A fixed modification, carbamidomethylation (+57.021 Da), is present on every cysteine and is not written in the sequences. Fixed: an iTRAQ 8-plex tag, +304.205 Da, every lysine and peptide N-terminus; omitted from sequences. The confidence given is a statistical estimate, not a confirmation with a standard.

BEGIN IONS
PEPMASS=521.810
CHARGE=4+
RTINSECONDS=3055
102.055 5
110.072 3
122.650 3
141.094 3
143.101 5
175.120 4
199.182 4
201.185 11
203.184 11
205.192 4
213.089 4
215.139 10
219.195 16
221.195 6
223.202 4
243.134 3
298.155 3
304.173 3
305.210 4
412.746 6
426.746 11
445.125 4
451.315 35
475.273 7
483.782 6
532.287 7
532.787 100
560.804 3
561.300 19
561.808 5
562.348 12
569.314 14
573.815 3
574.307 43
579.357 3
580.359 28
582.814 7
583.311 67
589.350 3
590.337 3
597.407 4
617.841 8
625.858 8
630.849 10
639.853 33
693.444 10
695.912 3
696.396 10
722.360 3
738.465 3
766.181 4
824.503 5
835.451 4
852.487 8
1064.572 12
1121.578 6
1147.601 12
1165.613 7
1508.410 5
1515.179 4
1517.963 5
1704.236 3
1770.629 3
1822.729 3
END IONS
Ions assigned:
- y1 +K, 451.32
- y2 +E, 580.36
- y3 +L, 693.44
- b4, 852.49
- b4^2+, 426.75
- b5^2+ +P, 475.27
- b6 +D, 1064.57
- b6^2+, 532.79
- b7 +T, 1165.61
- b7^2+, 583.31
- b8^2+ +L, 639.85
- b9^2+ +L, 696.40
- y2-H2O, 562.35
- b7-H2O, 1147.60
- b7-H2O^2+, 574.31
- b8-H2O^2+, 630.85
- a4, 824.50
- PD internal, 213.09
- TL internal, 215.14
- LE internal, 243.13
- imm(E), 102.06
- cleaved tag, 305.21
Potential peptides:
#1 DRYLPDTLLLEK [99%]
Mods: only the fixed ones
Calculated monoisotopic mass: 2083.2139 Da
Explained intensity: 66%
Cleavages seen: 8 of 11
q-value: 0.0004
Protein: Catechol O-methyltransferase (Comt, P22734)
Residues: 188-199

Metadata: Biological source: Rattus rattus. Conditions of this sample: material: INS-1E insulinoma cells; strain: INS-1E. Proteolysis: trypsin. Instrument = LTQ Orbitrap Velos; fragmentation = HCD.